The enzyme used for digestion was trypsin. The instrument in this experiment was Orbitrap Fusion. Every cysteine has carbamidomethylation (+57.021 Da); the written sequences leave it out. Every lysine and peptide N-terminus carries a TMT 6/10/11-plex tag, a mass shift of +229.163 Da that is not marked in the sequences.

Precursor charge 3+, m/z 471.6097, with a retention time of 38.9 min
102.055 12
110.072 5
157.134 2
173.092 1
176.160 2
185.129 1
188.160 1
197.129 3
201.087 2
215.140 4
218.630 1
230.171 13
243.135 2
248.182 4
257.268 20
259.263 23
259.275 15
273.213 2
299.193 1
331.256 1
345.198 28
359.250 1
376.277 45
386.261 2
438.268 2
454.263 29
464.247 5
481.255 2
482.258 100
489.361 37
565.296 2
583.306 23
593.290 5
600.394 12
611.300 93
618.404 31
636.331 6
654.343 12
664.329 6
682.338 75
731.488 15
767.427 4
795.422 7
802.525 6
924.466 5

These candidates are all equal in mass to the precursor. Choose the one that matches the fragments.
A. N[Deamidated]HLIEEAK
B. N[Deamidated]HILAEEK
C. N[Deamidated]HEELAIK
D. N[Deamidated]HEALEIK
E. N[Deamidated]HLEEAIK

D, which is N[Deamidated]HEALEIK. Series b and y, matched ions: 3 for A, 3 for B, 7 for C, 11 for D and 5 for E.

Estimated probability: 99%
Peak annotations: [(102.06, "imm(E)"), (110.07, "imm(H)"), (157.13, "int AL-CO"), (173.09, "int EA-CO"), (185.13, "int AL"), (201.09, "int EA"), (215.14, "int LE-CO"), (230.17, "cleaved tag"), (243.14, "int LE"), (345.20, "b1"), (359.25, "y1-NH3"), (376.28, "y1"), (454.26, "a2"), (464.25, "b2-H2O"), (482.26, "b2"), (489.36, "y2"), (583.31, "a3"), (593.29, "b3-H2O"), (600.39, "y3-H2O"), (611.30, "b3"), (618.40, "y3"), (654.34, "a4"), (664.33, "b4-H2O"), (682.34, "b4"), (731.49, "y4"), (767.43, "a5"), (795.42, "b5"), (802.53, "y5"), (924.47, "b6")]